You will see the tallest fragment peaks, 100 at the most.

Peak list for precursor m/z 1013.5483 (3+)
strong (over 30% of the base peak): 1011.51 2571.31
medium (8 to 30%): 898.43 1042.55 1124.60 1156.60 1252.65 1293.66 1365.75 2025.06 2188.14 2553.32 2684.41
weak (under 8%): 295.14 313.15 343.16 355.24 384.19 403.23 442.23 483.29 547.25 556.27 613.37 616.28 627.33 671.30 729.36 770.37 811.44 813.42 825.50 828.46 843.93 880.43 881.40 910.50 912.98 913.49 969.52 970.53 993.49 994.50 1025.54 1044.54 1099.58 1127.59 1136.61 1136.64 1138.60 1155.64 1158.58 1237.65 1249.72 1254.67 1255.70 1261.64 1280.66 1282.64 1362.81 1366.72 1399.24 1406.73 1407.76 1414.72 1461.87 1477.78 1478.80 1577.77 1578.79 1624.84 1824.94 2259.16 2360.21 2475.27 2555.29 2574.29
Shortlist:
1. LQLLPNTAYSISLFALHGEAASQPLIDR: near certain
Modified residues: none
Formula: C138H220N36O41
Calculated mass: 3037.6237 Da
Precursor error: -0.2 ppm
Intensity explained: 54%
Backbone bonds with an ion: 20 of 27
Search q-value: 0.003
Protein: Collagen alpha-1(XII) chain (col12a1b, A0A8M6YUY1)
Location: 1536-1563
Species: Danio rerio
Peptide ends: one end was not made by the enzyme
Order not fixed by the main ion series: L1-Q2, S12-L13, S22-Q23, P24-L25, I26-R28
Annotation: [(403.23, "y3"), (613.37, "y5"), (828.46, "y7"), (970.53, "y9"), (1099.58, "y10"), (1156.60, "y11"), (1293.66, "y12"), (1406.73, "y13"), (1477.78, "y14"), (1624.84, "y15"), (1824.94, "y17"), (912.98, "y17^2+"), (969.52, "y18^2+"), (2025.06, "y19"), (2188.14, "y20"), (2259.16, "y21"), (2360.21, "y22"), (1237.65, "y23^2+"), (2571.31, "y24"), (2684.41, "y25"), (1399.24, "y26^2+"), (355.24, "b3"), (811.44, "y7-NH3"), (1138.60, "y11-H2O"), (2553.32, "y24-H2O"), (1366.72, "b26-NH3^2+"), (295.14, "internal PNT-H2O"), (313.15, "internal PNT"), (384.19, "internal PNTA"), (547.25, "internal PNTAY"), (913.49, "y17^2+ 13C")]

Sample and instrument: Organism(s): Danio rerio. Experimental condition: material: regenerating mandible tissue. Digestion enzyme: trypsin. Data were collected on Q Exactive HF. Peaks come from MaxQuant's processed lists, in which most multiply charged fragments are given as 1+.